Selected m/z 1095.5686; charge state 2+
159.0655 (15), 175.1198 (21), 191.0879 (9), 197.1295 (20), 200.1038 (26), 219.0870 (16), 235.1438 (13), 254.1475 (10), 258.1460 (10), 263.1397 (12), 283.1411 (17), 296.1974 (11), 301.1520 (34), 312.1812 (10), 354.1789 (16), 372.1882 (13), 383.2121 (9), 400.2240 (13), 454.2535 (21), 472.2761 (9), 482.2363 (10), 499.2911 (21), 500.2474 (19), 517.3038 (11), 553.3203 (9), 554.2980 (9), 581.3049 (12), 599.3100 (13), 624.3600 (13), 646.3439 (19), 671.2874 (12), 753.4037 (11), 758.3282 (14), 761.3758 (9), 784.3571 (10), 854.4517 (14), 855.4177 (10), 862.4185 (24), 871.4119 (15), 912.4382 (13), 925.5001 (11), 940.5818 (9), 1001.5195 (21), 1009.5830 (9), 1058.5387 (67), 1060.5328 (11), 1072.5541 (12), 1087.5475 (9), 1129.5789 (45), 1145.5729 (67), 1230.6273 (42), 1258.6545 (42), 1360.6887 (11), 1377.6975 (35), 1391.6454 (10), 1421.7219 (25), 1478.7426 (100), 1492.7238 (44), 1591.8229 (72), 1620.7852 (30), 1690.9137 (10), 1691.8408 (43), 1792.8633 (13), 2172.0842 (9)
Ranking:
#1 AQTAQVLGYLSPVTDEEIQK, firm, 99%
Theoretical neutral mass: 2189.1216 Da | Intensity explained: 51% | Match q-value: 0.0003 | Protein match: Stage V sporulation protein D (spoVD, A0ABY3ZBL0) | Precursor neutral mass: 2189.123 Da | Order taken from the database: A1-Q2, P12-V13, E17-K20
Labelled peaks:
* 197.13 = internal PV
* 200.10 = b2
* 258.15 = y2-NH3
* 283.14 = b3-H2O
* 301.15 = b3
* 354.18 = b4-H2O
* 372.19 = b4
* 482.24 = b5-H2O
* 499.29 = y4-H2O
* 500.25 = b5
* 517.30 = y4
* 581.30 = b6-H2O
* 599.31 = b6
* 646.34 = y5
* 671.29 = internal PVTDEE
* 761.38 = y6
* 862.42 = y7
* 1058.54 = y9
* 1145.57 = y10
* 1258.65 = y11
* 1421.72 = y12
* 1478.74 = y13
* 1591.82 = y14
* 1690.91 = y15

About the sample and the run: organism=Streptomyces rimosus subsp. rimosus. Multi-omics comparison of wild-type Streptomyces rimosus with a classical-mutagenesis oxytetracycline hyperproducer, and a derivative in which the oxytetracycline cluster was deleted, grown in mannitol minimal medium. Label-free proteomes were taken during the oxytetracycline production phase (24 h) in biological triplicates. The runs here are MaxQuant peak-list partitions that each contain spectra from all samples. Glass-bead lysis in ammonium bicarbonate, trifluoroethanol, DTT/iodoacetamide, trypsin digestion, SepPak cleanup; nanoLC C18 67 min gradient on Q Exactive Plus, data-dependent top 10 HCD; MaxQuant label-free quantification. Recorded for this sample: material: cells. Protease: trypsin. Fragment m/z values are singly charged equivalents where a charge could be assigned, and as recorded otherwise.